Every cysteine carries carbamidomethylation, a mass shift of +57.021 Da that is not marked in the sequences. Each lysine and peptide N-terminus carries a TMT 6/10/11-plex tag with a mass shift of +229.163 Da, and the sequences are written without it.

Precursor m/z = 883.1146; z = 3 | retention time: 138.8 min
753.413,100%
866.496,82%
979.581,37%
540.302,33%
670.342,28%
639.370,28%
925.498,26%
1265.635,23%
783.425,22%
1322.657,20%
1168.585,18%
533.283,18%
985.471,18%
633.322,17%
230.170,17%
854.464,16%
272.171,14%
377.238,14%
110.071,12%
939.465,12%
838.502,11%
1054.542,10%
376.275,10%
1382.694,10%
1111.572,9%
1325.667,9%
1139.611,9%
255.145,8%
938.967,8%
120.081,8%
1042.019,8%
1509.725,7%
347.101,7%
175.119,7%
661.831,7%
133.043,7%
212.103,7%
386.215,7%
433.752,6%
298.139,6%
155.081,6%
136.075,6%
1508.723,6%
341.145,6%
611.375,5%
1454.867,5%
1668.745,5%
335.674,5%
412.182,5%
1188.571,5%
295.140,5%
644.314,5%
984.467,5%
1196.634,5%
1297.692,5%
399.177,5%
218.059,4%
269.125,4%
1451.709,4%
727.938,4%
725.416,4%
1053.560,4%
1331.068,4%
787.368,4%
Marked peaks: 175.119 [y1 +R]; 272.171 [y2 +P]; 386.215 [y3 +N]; 533.283 [y4 +F]; 670.342 [y5 +H]; 335.674 [y5^2]; 783.425 [y6 +L]; 854.464 [y7 +A]; 925.498 [y8 +A]; 1054.542 [y9 +E]; 1111.572 [y10 +G]; 1168.585 [y11 +G]; 1265.635 [y12 +P]; 633.322 [y12^2]; 1322.657 [y13 +G]; 661.831 [y13^2]; 1451.709 [y14 +E]; 1508.723 [y15 +G]; 1668.745 [y16 +C]; 377.238 [b1 +F]; 540.302 [b2 +Y]; 639.370 [b3 +V]; 753.413 [b4 +N]; 866.496 [b5 +L]; 979.581 [b6 +L]; 1139.611 [b7 +C]; 1196.634 [b8 +G]; 1325.667 [b9 +E]; 1382.694 [b10 +G]; 255.145 [y2-17]; 938.967 [y18-18^2]; 611.375 [a3]; 725.416 [a4]; 838.502 [a5]; 155.081 [internal GP]; 212.103 [internal NP]; 218.059 [internal CG]; 269.125 [internal GPGG]; 341.145 [internal GEGP]; 347.101 [internal CGE]; 399.177 [internal HFN]; 412.182 [internal PGGEA]; 110.071 [immonium H]; 120.081 [immonium F]; 133.043 [immonium C(cam)]; 136.075 [immonium Y]; 230.170 [intact tag]; 939.465 [y18-18^2 isotope]; 1509.725 [y15 isotope]
Proposed peptide: FYVNLLCGEGPGGEAALHFNPR [high, 99%]
Modified residues: only the fixed ones; Theoretical neutral mass: 2646.3216 Da; Mass error: +0.1 ppm; Cleavages seen: 21 of 21; Protein's organism: Felis catus; Measured neutral mass: 2646.322 Da; Order not fixed by the main ion series: none

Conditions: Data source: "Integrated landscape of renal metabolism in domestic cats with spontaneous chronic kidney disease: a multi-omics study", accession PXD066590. The analysed material came from Felis catus. Protein digestion was performed with trypsin. MS used: Orbitrap Fusion Lumos.